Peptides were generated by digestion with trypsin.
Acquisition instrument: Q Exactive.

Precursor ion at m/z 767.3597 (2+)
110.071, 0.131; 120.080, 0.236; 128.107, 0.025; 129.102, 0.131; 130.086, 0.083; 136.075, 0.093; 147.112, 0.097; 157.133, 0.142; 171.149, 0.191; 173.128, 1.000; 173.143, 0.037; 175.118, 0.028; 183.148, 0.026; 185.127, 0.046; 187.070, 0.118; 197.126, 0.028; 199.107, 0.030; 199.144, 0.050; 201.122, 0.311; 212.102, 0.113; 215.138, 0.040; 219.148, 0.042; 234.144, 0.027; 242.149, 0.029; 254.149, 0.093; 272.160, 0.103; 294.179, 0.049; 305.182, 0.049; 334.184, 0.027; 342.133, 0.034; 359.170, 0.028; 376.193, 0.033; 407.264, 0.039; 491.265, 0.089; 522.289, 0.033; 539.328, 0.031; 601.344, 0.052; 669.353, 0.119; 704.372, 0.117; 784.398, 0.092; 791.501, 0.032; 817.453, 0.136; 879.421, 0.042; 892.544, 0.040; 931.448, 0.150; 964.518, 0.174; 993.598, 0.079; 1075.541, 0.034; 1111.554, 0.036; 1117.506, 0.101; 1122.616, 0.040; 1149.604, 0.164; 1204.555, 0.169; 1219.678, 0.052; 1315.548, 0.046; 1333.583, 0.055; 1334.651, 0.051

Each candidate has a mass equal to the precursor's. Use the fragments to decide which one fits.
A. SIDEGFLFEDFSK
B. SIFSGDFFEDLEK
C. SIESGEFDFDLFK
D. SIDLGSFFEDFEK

(C)
Count of matched b and y ions: 4 for A, 3 for B, 11 for C and 3 for D.

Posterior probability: 0.99
Peaks accounted for: a2 = 173.128, b2 = 201.122, F immonium = 120.080, y10 = 1204.555, y7 = 931.448, y1-H2O = 129.102, y5 = 669.353, internal-GE = 187.070, y9 = 1117.506, y1 = 147.112, y6 = 784.398, y1-NH3 = 130.086, y11 = 1333.583, y2 = 294.179, y3 = 407.264, y4 = 522.289